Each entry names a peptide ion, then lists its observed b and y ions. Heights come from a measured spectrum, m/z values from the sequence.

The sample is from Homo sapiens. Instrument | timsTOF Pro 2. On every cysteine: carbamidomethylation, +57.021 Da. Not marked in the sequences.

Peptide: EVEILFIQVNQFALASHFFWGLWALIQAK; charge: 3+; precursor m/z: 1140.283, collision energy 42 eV
-----
(471.245 m/z, 43) [b4]
(584.329 m/z, 100) [b5]
(731.397 m/z, 18) [b6]
(844.482 m/z, 46) [b7]
(1117.599 m/z, 73) [y19^2+]
(1174.621 m/z, 48) [y20^2+]
-----

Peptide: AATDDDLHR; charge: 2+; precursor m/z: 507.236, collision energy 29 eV
-----
(425.262 m/z, 49) [y3]
(474.183 m/z, 28) [b5]
(540.289 m/z, 88) [y4]
(655.316 m/z, 100) [y5]
(770.343 m/z, 96) [y6]
(871.390 m/z, 96) [y7]
(942.428 m/z, 56) [y8]
-----

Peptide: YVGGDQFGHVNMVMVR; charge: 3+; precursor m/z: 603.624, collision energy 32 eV
-----
(263.139 m/z, 9) [b2]
(377.182 m/z, 10) [b4]
(405.228 m/z, 8) [y3]
(492.209 m/z, 8) [b5]
(493.257 m/z, 17) [y8^2+]
(504.296 m/z, 20) [y4]
(521.768 m/z, 19) [y9^2+]
(595.302 m/z, 38) [y10^2+]
(635.337 m/z, 8) [y5]
(653.288 m/z, 16) [b12^2+]
(659.331 m/z, 15) [y11^2+]
(702.822 m/z, 11) [b13^2+]
(716.845 m/z, 14) [y12^2+]
(745.356 m/z, 16) [y13^2+]
(749.380 m/z, 18) [y6]
(773.866 m/z, 100) [y14^2+]
(823.401 m/z, 32) [y15^2+]
(848.448 m/z, 22) [y7]
(985.507 m/z, 25) [y8]
(1042.528 m/z, 9) [y9]
(1189.597 m/z, 4) [y10]
-----

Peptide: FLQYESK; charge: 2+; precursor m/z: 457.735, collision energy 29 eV
-----
(234.145 m/z, 100) [y2]
(261.160 m/z, 82) [b2]
(526.251 m/z, 61) [y4]
(654.309 m/z, 39) [y5]
(767.393 m/z, 71) [y6]
-----

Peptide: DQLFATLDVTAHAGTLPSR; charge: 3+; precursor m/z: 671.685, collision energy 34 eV
-----
(244.093 m/z, 21) [b2]
(357.177 m/z, 18) [b3]
(505.773 m/z, 92) [y10^2+]
(575.282 m/z, 87) [b5]
(630.357 m/z, 56) [y6]
(669.362 m/z, 38) [y13^2+]
(755.405 m/z, 80) [y15^2+]
(828.939 m/z, 100) [y16^2+]
(838.453 m/z, 44) [y8]
(885.481 m/z, 72) [y17^2+]
(909.490 m/z, 57) [y9]
(1010.538 m/z, 39) [y10]
-----

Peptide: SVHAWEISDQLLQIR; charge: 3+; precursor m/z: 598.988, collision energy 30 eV
-----
(288.203 m/z, 26) [y2]
(324.167 m/z, 32) [b3]
(385.748 m/z, 30) [y6^2+]
(395.204 m/z, 100) [b4]
(412.208 m/z, 27) [b7^2+]
(416.262 m/z, 78) [y3]
(455.725 m/z, 13) [b8^2+]
(513.238 m/z, 12) [b9^2+]
(529.346 m/z, 63) [y4]
(577.267 m/z, 22) [b10^2+]
(581.283 m/z, 11) [b5]
(633.809 m/z, 44) [b11^2+]
(642.430 m/z, 80) [y5]
(710.326 m/z, 73) [b6]
(770.488 m/z, 36) [y6]
(823.410 m/z, 22) [b7]
(885.515 m/z, 18) [y7]
(910.442 m/z, 20) [b8]
(972.547 m/z, 12) [y8]
(1025.469 m/z, 16) [b9]
(1153.527 m/z, 18) [b10]
(1266.611 m/z, 6) [b11]
-----